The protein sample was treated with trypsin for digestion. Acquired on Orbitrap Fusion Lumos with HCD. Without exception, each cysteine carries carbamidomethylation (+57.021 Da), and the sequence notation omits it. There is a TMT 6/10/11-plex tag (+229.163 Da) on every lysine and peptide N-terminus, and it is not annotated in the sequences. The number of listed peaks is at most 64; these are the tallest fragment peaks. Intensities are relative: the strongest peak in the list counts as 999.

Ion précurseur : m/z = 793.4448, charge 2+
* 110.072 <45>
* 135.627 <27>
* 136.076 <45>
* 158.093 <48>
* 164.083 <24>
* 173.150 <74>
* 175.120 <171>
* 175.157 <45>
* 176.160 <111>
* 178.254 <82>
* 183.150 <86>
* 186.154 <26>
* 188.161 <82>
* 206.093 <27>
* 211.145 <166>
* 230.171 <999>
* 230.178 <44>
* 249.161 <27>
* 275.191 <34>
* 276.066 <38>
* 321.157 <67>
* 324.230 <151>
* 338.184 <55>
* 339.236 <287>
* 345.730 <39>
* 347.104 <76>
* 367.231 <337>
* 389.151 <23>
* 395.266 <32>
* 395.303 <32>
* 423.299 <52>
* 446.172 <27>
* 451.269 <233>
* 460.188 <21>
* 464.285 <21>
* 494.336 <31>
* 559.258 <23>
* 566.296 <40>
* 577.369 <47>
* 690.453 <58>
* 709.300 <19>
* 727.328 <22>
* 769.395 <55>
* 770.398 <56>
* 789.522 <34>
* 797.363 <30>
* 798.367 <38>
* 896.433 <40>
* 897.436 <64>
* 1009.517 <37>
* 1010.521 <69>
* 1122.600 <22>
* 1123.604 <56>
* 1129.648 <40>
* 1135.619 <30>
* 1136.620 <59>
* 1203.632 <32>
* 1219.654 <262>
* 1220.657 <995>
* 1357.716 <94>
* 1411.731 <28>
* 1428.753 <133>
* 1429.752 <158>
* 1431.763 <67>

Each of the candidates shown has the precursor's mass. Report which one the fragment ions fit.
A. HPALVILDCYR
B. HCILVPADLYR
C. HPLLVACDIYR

The answer is HPLLVACDIYR, option C. Ion matches (b and y): 6 for A, 7 for B and 16 for C.

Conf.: 99%
Ions assigned: 110.072 imm(H); 136.076 imm(Y); 158.093 y1-NH3; 175.120 y1; 230.171 tag ion; 321.157 y2-NH3; 324.230 int. PLL; 338.184 y2; 339.236 a1; 347.104 int. ACD; 367.231 b1; 389.151 int. CDI; 395.266 b5²⁺; 423.299 int. PLLV; 446.172 int. VACD; 451.269 y3; 460.188 int. ACDI; 464.285 b2; 494.336 int. PLLVA; 566.296 y4; 577.369 b3; 690.453 b4; 709.300 y5-NH3; 789.522 b5; 797.363 y6; 896.433 y7; 1009.517 y8; 1122.600 y9; 1135.619 b8; 1219.654 y10